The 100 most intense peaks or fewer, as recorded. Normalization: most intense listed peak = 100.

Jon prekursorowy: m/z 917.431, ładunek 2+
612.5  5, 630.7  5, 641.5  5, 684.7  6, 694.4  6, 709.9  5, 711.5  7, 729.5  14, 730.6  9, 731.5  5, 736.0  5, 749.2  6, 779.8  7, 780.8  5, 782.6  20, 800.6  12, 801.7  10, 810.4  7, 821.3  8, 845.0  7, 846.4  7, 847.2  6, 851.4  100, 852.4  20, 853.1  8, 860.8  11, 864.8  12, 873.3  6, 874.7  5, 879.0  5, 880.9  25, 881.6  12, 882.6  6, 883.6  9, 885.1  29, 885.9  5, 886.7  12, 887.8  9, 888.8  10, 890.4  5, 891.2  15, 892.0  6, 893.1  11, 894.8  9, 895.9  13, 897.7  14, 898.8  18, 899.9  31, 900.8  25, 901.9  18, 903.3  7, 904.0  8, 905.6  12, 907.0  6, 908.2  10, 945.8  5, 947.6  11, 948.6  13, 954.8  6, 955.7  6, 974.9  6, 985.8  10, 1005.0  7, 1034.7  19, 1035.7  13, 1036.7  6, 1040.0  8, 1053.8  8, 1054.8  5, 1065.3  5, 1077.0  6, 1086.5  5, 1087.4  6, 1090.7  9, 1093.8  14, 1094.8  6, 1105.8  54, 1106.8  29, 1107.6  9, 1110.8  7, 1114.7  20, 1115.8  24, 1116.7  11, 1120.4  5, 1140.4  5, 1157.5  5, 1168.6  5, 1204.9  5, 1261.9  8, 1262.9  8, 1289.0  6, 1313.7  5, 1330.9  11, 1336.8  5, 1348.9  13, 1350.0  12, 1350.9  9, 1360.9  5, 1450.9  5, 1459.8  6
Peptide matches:
* EEQVSGVASSENLEEAR (confidence 0.99)
Modified residues: none; Elemental formula: C73H120N22O33; Backbone bonds with an ion: 9 of 16; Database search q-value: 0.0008; Species: Selaginella moellendorffii; Neutral mass: 1832.847 Da; Stretches of unproven order: E1-V4, E11-L13, E15-R17
Identified fragments:
y7: 860.8
y8: 947.6
y9: 1034.7
y10: 1105.8
y11: 1204.9
y12: 1261.9
y13: 1348.9
b7: 729.5
b8: 800.6
b10: 974.9
b13: 1330.9
b14: 1459.8
b6-H2O: 612.5
b7-H2O: 711.5
b8-H2O: 782.6
b13-NH3: 1313.7
y9 iso1: 1035.7
y10 iso1: 1106.8
y13 iso1: 1350.0

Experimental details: The analysed material came from Selaginella moellendorffii. Recorded for this sample: run type: fraction series; material: green tissue; extract: native protein extract, size exclusion chromatography; fraction: SEC fraction 04. Proteolytic enzyme: trypsin. The spectra were recorded on Orbitrap Fusion Lumos. Fragment tolerance: 0.5 m/z.